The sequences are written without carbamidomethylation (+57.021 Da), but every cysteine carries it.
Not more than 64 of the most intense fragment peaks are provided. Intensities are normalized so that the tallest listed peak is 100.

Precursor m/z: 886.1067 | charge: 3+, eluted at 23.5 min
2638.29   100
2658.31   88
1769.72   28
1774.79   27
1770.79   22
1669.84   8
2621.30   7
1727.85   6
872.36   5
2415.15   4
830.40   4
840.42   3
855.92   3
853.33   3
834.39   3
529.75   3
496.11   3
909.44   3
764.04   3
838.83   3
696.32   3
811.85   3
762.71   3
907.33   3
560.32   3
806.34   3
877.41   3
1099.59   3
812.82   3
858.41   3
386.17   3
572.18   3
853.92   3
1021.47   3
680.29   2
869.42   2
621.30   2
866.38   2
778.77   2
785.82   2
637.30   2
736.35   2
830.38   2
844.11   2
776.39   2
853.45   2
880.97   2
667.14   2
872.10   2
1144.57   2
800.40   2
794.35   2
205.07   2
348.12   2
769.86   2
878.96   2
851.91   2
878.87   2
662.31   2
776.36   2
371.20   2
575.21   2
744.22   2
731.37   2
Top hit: QIEHEVSSSGQEVQSSAKEVTQLR (60%); alternatively something else (40%)
Observed mass: 2655.298 Da
Matched peaks: 371.20 -> b3; 637.30 -> b5; 736.35 -> b6; 769.86 -> b14^2; 2415.15 -> y22

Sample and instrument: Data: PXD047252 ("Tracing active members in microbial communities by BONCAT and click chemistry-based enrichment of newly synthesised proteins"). The study covers Saccharomyces cerevisiae and Escherichia coli str. K-12 substr. W3110. Sample details: extract: newly synthesised protein eluate (amino acid-blocked streptavidin beads). Proteolytic enzyme: trypsin. Note that the instrument was Bruker Daltonics timsTOF series.